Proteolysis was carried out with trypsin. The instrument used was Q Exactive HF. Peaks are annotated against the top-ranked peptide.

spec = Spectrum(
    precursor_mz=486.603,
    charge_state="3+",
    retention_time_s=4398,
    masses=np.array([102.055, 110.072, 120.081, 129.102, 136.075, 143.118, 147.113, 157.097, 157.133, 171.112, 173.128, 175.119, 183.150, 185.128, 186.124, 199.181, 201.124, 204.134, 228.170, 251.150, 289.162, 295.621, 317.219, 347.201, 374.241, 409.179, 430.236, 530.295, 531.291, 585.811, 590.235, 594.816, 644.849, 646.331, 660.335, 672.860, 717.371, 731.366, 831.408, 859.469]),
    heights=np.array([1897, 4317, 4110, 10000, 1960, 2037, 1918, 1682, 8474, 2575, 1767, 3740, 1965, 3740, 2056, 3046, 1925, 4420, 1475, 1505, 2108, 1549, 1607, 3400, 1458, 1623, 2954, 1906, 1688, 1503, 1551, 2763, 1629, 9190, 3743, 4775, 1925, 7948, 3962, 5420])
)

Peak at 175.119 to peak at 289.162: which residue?
The gap equals 114.043 and corresponds to asparagine (N), which has a residue mass of 114.043.

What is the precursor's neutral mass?
1456.787 Da. Working: subtract the proton mass 1.00728 from the m/z, then multiply by 3.

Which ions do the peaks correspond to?
y1 = 175.119, y2 = 289.162, y4 = 531.291, y5 = 660.335, y6 = 731.366, y7 = 859.469, y7²⁺ = 430.236, y9²⁺ = 530.295, y10²⁺ = 594.816, y12²⁺ = 672.860, b2 = 171.112, y10-H2O²⁺ = 585.811, a2 = 143.118, E immonium = 102.055

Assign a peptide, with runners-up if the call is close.
1. LGVETVKAELENR, probability 0.99

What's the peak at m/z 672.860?
The ion y12²⁺ gives the peak at m/z 672.860; it corresponds to the last 12 residues (GVETVKAELENR), charge 2+.

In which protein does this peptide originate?
Sulfite reductase [NADPH] hemoprotein beta-component (cysI, A0ABM5M115), residues 315 to 327.

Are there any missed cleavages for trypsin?
1: after K7.

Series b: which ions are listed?
b2.